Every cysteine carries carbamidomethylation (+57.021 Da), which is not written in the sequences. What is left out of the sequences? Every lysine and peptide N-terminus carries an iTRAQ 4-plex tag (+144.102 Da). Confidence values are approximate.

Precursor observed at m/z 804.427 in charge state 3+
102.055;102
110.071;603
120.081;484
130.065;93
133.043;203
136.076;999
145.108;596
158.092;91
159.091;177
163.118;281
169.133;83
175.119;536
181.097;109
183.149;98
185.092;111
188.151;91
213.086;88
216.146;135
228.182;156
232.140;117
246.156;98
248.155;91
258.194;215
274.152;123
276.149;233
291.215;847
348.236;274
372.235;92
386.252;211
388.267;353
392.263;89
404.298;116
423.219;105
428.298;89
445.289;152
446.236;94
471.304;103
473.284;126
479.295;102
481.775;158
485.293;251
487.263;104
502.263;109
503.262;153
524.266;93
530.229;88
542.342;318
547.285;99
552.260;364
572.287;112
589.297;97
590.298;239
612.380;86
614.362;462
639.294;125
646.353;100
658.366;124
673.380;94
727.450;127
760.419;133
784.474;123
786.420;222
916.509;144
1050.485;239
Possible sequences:
1. AIGIDLGTTYSCVGVFQHGK [99%]
PTMs: only the fixed ones | Explained intensity: 44%
Explained peaks: imm Y (136.076) | y1 (291.215) | imm H (110.071) | tag ion (145.108) | imm F (120.081) | b5 (614.362) | y2 (348.236) | y3 (485.293) | b3 (386.252) | imm C(cam) (133.043) | y7 (916.509) | b1 (216.146) | y5 (760.419) | b6 (727.450) | b7 (784.474) | a1 (188.151)

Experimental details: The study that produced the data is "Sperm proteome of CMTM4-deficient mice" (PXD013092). The analysed material came from Mus musculus. Cleavage enzyme: trypsin. Instrument: Q Exactive.